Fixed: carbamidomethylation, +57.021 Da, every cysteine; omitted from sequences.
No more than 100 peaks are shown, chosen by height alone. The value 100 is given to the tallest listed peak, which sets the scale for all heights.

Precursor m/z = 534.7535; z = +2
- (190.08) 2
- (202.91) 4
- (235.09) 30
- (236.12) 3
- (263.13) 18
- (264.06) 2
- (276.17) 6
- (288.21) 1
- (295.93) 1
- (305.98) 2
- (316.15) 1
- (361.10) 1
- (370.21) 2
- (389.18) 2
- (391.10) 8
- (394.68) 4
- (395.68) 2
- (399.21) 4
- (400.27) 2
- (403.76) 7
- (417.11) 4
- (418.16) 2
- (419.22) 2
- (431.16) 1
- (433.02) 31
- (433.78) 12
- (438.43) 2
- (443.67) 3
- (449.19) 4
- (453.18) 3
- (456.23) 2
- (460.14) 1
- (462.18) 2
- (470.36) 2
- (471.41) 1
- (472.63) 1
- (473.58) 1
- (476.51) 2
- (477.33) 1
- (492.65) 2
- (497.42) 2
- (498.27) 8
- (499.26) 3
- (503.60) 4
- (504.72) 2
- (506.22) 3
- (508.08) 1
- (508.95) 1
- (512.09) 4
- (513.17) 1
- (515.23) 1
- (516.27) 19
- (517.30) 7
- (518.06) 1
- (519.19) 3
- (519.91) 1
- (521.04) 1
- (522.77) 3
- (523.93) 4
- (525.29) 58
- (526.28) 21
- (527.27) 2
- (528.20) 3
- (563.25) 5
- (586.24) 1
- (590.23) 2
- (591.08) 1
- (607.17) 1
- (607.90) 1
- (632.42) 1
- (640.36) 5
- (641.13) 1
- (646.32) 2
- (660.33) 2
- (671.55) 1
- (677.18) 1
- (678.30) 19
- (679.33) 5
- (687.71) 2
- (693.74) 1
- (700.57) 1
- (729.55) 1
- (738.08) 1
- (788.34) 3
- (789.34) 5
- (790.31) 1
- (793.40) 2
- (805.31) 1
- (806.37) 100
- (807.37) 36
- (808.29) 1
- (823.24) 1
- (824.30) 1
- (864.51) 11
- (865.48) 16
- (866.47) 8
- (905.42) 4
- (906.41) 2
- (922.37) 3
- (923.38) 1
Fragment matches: a2 235.09, b2 263.13, y2 276.17, b3 391.10, y7++ 453.18, y3 462.18, b4 506.22, precursor-H2O++ 525.29, y4 563.25, b5-NH3 590.23, y5 678.30, y5 isotope 679.33, y6-H2O 788.34, y6-NH3 789.34, y6-NH3 isotope 790.31, y6 806.37, y6 isotope 807.37, b7 922.37, b7 isotope 923.38
Interpretation: YVQDTWEK (prob. 99%)
Elemental formula: C49H69N11O16
Calculated mass: 1067.4924 Da
Error: +0.1 ppm
Bond coverage: 7 of 7
Source protein: Cyanobacterial aminoacyl-tRNA synthetase CAAD domain-containing protein (KP509_25G072200, A0A8T2RRK3)
Location: 80-87
Protein's organism: Ceratopteris richardii
Residues the ladder does not order: none

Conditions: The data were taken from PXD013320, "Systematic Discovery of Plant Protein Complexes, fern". Organism(s): Ceratopteris richardii. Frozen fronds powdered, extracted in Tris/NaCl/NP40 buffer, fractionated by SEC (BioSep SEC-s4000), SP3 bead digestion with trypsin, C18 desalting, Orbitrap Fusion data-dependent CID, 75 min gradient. The sample: run type: fraction series; material: frond extract; extract: native extract, size exclusion chromatography. Cleaved with trypsin. Measurements were performed with Orbitrap Fusion as the instrument. The fragment scans are low resolution (about ±0.5 m/z).